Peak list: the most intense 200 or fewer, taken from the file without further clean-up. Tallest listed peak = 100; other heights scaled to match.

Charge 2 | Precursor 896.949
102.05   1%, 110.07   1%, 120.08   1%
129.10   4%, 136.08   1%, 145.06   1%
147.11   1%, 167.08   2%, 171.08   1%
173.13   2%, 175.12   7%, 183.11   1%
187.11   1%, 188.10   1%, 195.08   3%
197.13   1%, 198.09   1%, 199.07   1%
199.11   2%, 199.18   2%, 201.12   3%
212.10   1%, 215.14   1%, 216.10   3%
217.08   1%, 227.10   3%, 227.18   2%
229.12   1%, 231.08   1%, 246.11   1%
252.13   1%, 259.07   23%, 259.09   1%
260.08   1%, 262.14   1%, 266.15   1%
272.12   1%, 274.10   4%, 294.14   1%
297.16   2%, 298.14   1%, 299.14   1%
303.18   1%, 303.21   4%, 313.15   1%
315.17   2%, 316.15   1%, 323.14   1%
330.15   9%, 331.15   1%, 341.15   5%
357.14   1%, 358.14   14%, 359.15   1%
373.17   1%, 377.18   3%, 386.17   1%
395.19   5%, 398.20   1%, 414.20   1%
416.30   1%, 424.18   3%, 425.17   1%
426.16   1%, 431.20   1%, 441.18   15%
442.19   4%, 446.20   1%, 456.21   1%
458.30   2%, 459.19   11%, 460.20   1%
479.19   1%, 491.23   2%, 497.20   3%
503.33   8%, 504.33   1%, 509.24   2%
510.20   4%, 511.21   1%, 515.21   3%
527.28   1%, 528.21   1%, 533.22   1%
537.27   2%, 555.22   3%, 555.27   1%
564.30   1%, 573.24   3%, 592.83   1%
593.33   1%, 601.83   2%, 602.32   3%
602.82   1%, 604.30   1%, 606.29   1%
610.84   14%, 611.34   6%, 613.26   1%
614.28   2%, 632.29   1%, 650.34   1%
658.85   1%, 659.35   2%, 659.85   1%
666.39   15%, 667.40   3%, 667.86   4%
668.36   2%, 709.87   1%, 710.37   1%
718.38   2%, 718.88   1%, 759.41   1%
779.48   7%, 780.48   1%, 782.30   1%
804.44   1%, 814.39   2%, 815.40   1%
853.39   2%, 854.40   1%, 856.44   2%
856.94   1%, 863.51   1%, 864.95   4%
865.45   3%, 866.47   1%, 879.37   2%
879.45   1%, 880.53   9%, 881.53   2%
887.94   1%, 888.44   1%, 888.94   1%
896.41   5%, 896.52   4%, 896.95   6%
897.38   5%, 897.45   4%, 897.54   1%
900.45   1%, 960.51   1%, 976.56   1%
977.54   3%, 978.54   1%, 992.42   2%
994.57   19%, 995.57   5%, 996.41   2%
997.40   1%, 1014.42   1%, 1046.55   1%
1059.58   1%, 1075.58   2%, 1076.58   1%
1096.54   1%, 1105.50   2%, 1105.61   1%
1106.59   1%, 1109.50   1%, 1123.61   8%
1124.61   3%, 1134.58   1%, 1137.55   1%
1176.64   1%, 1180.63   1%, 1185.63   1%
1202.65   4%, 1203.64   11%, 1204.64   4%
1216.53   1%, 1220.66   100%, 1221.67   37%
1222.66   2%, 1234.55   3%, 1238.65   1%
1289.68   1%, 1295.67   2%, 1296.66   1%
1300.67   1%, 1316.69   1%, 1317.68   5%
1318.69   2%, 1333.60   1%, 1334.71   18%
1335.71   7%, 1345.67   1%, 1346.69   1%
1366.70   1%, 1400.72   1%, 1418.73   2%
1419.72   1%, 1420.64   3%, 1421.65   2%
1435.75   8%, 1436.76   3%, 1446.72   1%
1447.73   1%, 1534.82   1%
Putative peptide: (-17.03)-QM(+15.99)VTNPENTIYSIKR
Chance of being right: 0.99
Calculated mass: 1791.8825 Da; Intensity explained: 79%; Cleavages seen: 13 of 14; Residues whose order the peaks leave open: Q1-M2
Peak identities: y1 (175.12), y2 (303.21), y3 (416.30), y4 (503.33), y5 (666.39), y6 (779.48), y7 (880.53), y8 (994.57), y9 (1123.61), y10 (1220.66), y10^2 (610.84), y11 (1334.71), y11^2 (667.86), y12 (1435.75), y12^2 (718.38), y13 (1534.82), b2 (259.07), b3 (358.14), b4 (459.19), b5 (573.24), b9 (1014.42), y7-NH3 (863.51), y8-H2O (976.56), y8-NH3 (977.54), y9-H2O (1105.61), y9-NH3 (1106.59), y10-H2O (1202.65), y10-NH3 (1203.64), y10-H2O^2 (601.83), y10-NH3^2 (602.32), y11-H2O (1316.69), y11-NH3 (1317.68), y11-H2O^2 (658.85), y11-NH3^2 (659.35), y12-NH3 (1418.73), y12-NH3^2 (709.87), b2-CH4SO (195.08), b3-CH4SO (294.14), b4-CH4SO (395.19), b4-H2O (441.18), b5-CH4SO (509.24), b5-H2O (555.22), b6-CH4SO (606.29), b7-NH3 (782.30), b9-H2O (996.41), b10-H2O (1109.50), a2 (231.08), a3 (330.15), a4 (431.20), precursor-CH4SO^2 (864.95), precursor-H2O^2 (887.94), precursor-NH3^2 (888.44), precursor^2 (896.95), internal VT-CO (173.13), internal VT-H2O (183.11), internal TN-CO (188.10), internal TI-H2O (197.13), internal TN-H2O (198.09), internal PE-CO (199.11), internal VT (201.12), internal NP (212.10), internal TI (215.14), internal TN (216.10), internal PE (227.10), internal VTN-H2O (297.16), internal TNP (313.15), internal VTN (315.17), internal NPE-H2O (323.14), internal NPE (341.15), internal TNPE (442.19), internal PENTI (555.27), immonium E (102.05), immonium Y (136.08), b2 isotope (260.08), a3 isotope (331.15), b3 isotope (359.15), b4 isotope (460.20), y4 isotope (504.33), y10-NH3^2 isotope (602.82), y10^2 isotope (611.34), y11-NH3^2 isotope (659.85), y5 isotope (667.40), y11^2 isotope (668.36), y12-NH3^2 isotope (710.37), y12^2 isotope (718.88), y6 isotope (780.48), precursor-CH4SO^2 isotope (865.45), y7 isotope (881.53), precursor-NH3^2 isotope (888.94), precursor^2 isotope (897.45), y8-NH3 isotope (978.54), y8 isotope (995.57), b9-H2O isotope (997.40), y9 isotope (1124.61), y10-NH3 isotope (1204.64), y10 isotope (1221.67), y10 2nd isotope (1222.66), y11-NH3 isotope (1318.69), y11 isotope (1335.71), y12-NH3 isotope (1419.72), y12 isotope (1436.76)

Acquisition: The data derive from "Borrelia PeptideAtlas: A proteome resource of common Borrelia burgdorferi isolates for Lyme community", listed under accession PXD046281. The biological source of the sample is Borreliella burgdorferi. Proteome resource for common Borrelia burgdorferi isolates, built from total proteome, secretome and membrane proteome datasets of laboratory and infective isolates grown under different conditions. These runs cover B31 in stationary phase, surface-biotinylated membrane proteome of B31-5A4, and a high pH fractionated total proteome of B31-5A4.